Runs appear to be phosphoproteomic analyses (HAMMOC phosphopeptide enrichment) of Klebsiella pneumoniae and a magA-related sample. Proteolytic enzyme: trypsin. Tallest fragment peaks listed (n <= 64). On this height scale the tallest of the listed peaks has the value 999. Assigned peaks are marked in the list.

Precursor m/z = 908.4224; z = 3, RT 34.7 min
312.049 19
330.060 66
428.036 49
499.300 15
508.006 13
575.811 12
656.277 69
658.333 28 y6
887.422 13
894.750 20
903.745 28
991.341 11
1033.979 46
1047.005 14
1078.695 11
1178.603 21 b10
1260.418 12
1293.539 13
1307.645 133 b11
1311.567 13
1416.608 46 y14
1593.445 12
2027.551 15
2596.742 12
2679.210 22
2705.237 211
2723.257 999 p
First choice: REVRPPAGWEEPGSSNNSDNNGTPR
Match confidence: 60%